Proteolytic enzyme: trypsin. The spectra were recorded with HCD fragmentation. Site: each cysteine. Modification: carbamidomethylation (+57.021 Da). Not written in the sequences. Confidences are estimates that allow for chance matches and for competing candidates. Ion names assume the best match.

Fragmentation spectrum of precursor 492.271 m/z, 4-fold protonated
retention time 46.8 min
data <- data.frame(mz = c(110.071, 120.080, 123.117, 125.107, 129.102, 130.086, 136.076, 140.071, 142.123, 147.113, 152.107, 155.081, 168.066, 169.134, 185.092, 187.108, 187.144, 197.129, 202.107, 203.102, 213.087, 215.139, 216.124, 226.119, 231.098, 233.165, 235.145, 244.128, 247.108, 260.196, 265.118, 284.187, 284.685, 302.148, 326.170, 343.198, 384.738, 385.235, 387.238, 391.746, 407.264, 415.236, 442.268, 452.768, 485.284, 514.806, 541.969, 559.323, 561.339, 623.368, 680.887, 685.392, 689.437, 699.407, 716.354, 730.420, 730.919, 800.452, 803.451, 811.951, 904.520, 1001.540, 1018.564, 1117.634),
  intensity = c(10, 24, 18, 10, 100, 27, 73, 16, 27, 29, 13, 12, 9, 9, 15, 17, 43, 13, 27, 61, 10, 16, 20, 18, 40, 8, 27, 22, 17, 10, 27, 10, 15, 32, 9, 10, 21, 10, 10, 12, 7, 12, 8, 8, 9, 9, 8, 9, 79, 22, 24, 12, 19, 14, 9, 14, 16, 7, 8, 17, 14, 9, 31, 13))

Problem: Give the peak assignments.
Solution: y1 (147.113), y2 (260.196), y3 (407.264), y5 (561.339), y6 (689.437), y8 (904.520), y8^2 (452.768), y9 (1018.564), y10 (1117.634), y10^2 (559.323), y11^2 (623.368), y12^2 (680.887), y13^2 (730.420), y14^2 (811.951), b2 (215.139), y1-H2O (129.102), y1-NH3 (130.086), y9-NH3 (1001.540), b2-H2O (197.129), b3-H2O (326.170), a2 (187.144), int(PG) (155.081), int(TE-CO) (203.102), int(TE-H2O) (213.087), int(TE) (231.098), int(DK) (244.128), int(PGF) (302.148), int(VDK) (343.198), int(PGFI) (415.236), int(VDKV) (442.268), Imm-F (120.080), Imm-Y (136.076), y13^2+i (730.919)

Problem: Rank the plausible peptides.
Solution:
- LTEYVDKVNSQKPGFIK: 0.99

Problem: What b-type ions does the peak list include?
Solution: b2.

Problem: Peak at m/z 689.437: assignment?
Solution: Ion y6 is the peak at m/z 689.437: the last 6 residues (KPGFIK), charge 1+.